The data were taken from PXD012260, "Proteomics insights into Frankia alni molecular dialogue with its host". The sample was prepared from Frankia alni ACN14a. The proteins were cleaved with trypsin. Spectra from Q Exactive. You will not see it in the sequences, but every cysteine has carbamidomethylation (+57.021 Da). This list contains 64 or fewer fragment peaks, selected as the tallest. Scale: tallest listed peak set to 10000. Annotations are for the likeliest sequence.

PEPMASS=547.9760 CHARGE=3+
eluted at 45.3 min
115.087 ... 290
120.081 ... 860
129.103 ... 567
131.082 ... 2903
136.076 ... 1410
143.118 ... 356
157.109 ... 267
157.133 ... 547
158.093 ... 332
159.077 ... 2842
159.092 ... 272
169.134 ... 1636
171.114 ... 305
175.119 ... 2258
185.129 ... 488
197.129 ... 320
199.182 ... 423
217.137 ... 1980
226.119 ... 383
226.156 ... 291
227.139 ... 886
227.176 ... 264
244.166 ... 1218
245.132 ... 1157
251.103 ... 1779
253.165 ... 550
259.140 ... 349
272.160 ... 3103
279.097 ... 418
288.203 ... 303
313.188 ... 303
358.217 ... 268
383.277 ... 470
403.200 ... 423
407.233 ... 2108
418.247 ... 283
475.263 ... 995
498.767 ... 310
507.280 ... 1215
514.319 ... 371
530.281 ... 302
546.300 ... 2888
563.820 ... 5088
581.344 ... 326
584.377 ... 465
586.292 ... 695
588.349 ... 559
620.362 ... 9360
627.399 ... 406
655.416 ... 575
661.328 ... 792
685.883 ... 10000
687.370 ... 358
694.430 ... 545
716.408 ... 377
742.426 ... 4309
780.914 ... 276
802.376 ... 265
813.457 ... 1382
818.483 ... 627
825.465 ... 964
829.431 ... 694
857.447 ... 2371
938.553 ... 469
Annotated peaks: a_2 at 131.082; y_1-H2O at 157.109; int(AL-CO) at 157.133; y_1-NH3 at 158.093; b_2 at 159.077; int(PV-CO) at 169.134; y_1 at 175.119; int(AL) at 185.129; int(PV) at 197.129; int(LL-CO) at 199.182; int(LM-CO) at 217.137; int(LL) at 227.176; a_3 at 244.166; int(LM) at 245.132; y_2-NH3 at 259.140; b_3 at 272.160; int(LML) at 358.217; int(LLR) at 383.277; b_4 at 403.200; y_5 at 475.263; y_10-NH3++ at 498.767; y_10++ at 507.280; int(MLLR) at 514.319; y_6 at 546.300; y_11++ at 563.820; y_12++ at 620.362; y_7 at 661.328; y_13++ at 685.883; y_14++ at 742.426; y_9 at 857.447
Sequences that fit:
- SALMLLRPVDAGAATR	confident, 99%
Chemical formula: C70H124N22O21S; Backbone bonds with an ion: 10 of 15; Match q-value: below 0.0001; Order not shown by the fragments: S1-A2, P8-V9, G12-T15